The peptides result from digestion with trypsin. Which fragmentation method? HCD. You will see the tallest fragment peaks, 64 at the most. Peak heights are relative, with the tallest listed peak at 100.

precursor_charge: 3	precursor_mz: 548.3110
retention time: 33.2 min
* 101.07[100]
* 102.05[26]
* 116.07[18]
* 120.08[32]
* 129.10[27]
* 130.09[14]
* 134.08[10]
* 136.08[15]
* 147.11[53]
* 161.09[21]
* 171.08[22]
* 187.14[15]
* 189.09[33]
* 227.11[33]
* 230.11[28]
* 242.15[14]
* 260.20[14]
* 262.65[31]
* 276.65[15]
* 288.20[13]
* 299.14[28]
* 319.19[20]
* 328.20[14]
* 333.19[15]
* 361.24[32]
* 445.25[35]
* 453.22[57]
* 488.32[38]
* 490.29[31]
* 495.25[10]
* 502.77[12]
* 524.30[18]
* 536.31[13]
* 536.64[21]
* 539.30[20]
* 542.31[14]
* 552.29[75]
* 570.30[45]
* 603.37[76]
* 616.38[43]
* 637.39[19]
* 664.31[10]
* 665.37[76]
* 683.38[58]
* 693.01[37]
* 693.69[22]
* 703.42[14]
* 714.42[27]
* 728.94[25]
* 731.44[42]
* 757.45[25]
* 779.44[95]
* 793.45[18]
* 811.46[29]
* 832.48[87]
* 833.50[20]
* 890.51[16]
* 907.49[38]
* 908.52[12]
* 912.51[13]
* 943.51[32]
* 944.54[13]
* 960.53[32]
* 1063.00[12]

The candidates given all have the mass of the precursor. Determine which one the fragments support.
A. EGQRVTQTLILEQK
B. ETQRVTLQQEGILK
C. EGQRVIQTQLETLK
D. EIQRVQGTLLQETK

EGQRVIQTQLETLK, choice C. Matched b and y fragment ions: 3 for A, 4 for B, 9 for C and 6 for D.

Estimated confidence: 99%
Fragment assignments: {"101.07": "immonium Q", "102.05": "a1", "129.10": "y1-18", "130.09": "y1-17", "147.11": "y1", "227.11": "b4-18^2", "230.11": "QT internal", "242.15": "IQ internal", "260.20": "y2", "276.65": "b5-18^2", "333.19": "b6-18^2", "361.24": "y3", "453.22": "b4-18", "490.29": "y4", "552.29": "b5-18", "570.30": "b5", "603.37": "y5", "665.37": "b6-18", "683.38": "b6", "832.48": "y7", "943.51": "y8-17", "960.53": "y8"}